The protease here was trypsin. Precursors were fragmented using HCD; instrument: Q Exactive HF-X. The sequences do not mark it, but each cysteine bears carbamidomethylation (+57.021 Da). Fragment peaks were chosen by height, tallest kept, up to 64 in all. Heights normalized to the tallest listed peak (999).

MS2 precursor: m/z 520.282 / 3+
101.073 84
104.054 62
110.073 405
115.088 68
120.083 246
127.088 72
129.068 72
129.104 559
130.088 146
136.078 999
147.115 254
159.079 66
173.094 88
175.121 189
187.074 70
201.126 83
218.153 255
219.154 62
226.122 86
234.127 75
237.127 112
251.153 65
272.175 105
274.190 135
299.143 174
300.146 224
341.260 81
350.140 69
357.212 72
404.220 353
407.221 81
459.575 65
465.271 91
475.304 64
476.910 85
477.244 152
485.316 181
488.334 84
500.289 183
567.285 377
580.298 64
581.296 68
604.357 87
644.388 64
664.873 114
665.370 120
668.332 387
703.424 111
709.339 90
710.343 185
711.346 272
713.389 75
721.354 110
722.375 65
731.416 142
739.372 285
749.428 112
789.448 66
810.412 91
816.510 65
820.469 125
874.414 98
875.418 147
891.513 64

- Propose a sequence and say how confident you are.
  1. KIVFSSSAATYGEAK - almost certain

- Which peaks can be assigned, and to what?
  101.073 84 n/a
104.054 62 n/a
110.073 405 n/a
115.088 68 n/a
120.083 246 imm(F)
127.088 72 n/a
129.068 72 n/a
129.104 559 y1-18
130.088 146 y1-17
136.078 999 imm(Y)
147.115 254 y1
159.079 66 internal SA
173.094 88 internal AT
175.121 189 n/a
187.074 70 internal GE
201.126 83 y2-17
218.153 255 y2
219.154 62 n/a
226.122 86 n/a
234.127 75 n/a
237.127 112 n/a
251.153 65 n/a
272.175 105 n/a
274.190 135 n/a
299.143 174 n/a
300.146 224 n/a
341.260 81 b3
350.140 69 internal YGE
357.212 72 n/a
404.220 353 y4
407.221 81 n/a
459.575 65 n/a
465.271 91 n/a
475.304 64 n/a
476.910 85 n/a
477.244 152 n/a
485.316 181 n/a
488.334 84 b4
500.289 183 n/a
567.285 377 y5
580.298 64 n/a
581.296 68 n/a
604.357 87 n/a
644.388 64 b6-18
664.873 114 n/a
665.370 120 n/a
668.332 387 y6
703.424 111 n/a
709.339 90 n/a
710.343 185 n/a
711.346 272 n/a
713.389 75 n/a
721.354 110 n/a
722.375 65 n/a
731.416 142 b7-18
739.372 285 y7
749.428 112 b7
789.448 66 n/a
810.412 91 y8
816.510 65 n/a
820.469 125 b8
874.414 98 n/a
875.418 147 n/a
891.513 64 b9

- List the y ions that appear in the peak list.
  y1, y2, y4, y5, y6, y7 and y8.

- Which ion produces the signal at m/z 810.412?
  The peak at m/z 810.412 comes from y8, that is, the last 8 residues (AATYGEAK), charge 1+.

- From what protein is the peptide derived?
  UDP-glucose 4-epimerase (galE, A0AAW8RCQ2, Carnobacterium divergens), residues 111 to 125.